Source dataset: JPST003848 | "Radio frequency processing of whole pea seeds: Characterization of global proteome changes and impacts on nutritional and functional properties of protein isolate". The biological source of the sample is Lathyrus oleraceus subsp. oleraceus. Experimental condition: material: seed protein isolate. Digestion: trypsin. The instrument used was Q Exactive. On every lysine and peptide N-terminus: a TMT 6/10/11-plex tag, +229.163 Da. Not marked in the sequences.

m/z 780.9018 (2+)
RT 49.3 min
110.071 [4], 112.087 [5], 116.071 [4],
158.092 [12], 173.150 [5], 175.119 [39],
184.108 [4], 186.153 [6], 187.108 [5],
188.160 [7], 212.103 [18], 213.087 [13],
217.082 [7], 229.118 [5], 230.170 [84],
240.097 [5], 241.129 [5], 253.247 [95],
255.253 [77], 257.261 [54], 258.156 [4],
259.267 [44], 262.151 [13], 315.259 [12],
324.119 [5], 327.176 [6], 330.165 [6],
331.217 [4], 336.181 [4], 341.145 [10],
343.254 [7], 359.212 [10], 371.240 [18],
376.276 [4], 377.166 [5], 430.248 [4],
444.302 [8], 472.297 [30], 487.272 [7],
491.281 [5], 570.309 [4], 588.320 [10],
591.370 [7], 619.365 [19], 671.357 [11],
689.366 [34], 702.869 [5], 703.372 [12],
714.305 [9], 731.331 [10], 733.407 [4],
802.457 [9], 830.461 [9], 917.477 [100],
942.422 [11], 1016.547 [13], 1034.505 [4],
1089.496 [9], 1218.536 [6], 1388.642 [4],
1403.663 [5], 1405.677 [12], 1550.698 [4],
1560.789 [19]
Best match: IEFPNPNEESR
Chance of being right: 0.90
Modified residues: only the fixed ones
Theoretical neutral mass: 1559.7783 Da
Error: +6.9 ppm
Matched intensity: 32%
Backbone bonds with an ion: 6 of 10
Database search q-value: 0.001
From protein: 26S proteasome regulatory subunit 8 A (KIW84_072483, A0A9D4ZXA7)
Position in protein: 326-336
Organism: Pisum sativum
Measured neutral mass: 1559.789 Da
What each peak is:
110.071 [4] [unassigned], 112.087 [5] [R-17 immonium], 116.071 [4] [unassigned],
158.092 [12] [y1-17], 173.150 [5] [unassigned], 175.119 [39] [y1],
184.108 [4] [unassigned], 186.153 [6] [unassigned], 187.108 [5] [unassigned],
188.160 [7] [unassigned], 212.103 [18] [unassigned], 213.087 [13] [unassigned],
217.082 [7] [unassigned], 229.118 [5] [unassigned], 230.170 [84] [tag ion],
240.097 [5] [unassigned], 241.129 [5] [unassigned], 253.247 [95] [unassigned],
255.253 [77] [unassigned], 257.261 [54] [unassigned], 258.156 [4] [unassigned],
259.267 [44] [unassigned], 262.151 [13] [y2], 315.259 [12] [a1],
324.119 [5] [unassigned], 327.176 [6] [unassigned], 330.165 [6] [unassigned],
331.217 [4] [unassigned], 336.181 [4] [unassigned], 341.145 [10] [int PNE],
343.254 [7] [b1], 359.212 [10] [unassigned], 371.240 [18] [unassigned],
376.276 [4] [unassigned], 377.166 [5] [unassigned], 430.248 [4] [unassigned],
444.302 [8] [a2], 472.297 [30] [b2], 487.272 [7] [unassigned],
491.281 [5] [unassigned], 570.309 [4] [unassigned], 588.320 [10] [unassigned],
591.370 [7] [a3], 619.365 [19] [b3], 671.357 [11] [unassigned],
689.366 [34] [unassigned], 702.869 [5] [unassigned], 703.372 [12] [unassigned],
714.305 [9] [y6-17], 731.331 [10] [y6], 733.407 [4] [unassigned],
802.457 [9] [unassigned], 830.461 [9] [b5], 917.477 [100] [unassigned],
942.422 [11] [y8], 1016.547 [13] [unassigned], 1034.505 [4] [unassigned],
1089.496 [9] [y9], 1218.536 [6] [y10], 1388.642 [4] [unassigned],
1403.663 [5] [unassigned], 1405.677 [12] [unassigned], 1550.698 [4] [unassigned],
1560.789 [19] [parent]